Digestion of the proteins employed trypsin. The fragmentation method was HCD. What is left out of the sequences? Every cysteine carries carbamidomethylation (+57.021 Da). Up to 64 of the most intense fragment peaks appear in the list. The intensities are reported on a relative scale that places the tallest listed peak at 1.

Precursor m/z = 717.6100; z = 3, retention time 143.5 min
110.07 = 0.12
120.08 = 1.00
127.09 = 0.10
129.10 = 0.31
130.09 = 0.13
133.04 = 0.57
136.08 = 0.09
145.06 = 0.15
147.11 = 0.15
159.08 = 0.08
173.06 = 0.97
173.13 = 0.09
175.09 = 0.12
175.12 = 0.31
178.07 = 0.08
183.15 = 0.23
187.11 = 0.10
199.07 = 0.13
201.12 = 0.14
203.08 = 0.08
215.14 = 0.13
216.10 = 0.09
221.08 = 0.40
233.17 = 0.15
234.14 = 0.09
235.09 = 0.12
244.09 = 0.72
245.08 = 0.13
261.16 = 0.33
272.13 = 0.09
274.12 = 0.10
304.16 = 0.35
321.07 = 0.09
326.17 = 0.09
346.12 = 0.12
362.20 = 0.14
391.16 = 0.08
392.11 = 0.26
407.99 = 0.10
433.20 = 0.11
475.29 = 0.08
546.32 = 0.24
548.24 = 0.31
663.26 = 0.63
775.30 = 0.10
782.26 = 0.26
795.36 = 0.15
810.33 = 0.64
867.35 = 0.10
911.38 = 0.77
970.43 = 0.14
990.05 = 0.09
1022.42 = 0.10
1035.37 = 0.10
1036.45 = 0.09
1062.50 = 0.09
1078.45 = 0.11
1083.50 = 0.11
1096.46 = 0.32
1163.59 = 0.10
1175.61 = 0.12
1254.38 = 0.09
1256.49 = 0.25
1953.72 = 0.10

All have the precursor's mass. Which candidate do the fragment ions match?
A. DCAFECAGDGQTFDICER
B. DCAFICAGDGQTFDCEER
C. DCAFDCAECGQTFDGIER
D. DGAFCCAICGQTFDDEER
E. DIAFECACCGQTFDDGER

D; DGAFCCAICGQTFDDEER.

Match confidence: highly likely, 90%
Annotation: y1+ at 175.12; y2+ at 304.16; y3+ at 433.20; y4+ at 548.24; y5+ at 663.26; y6+ at 810.33; y7+ at 911.38; y9+ at 1096.46; y10+ at 1256.49; b2+ at 173.06; b3+ at 244.09; b4+ at 391.16; b7+ at 782.26; y8-NH3+ at 1022.42; y9-H2O+ at 1078.45; a2+ at 145.06; a3+ at 216.10; int(DE) at 245.08; int(IC) at 274.12; int(CC) at 321.07; int(CGQ) at 346.12; int(CCA) at 392.11; imm. F at 120.08; imm. C(cam) at 133.04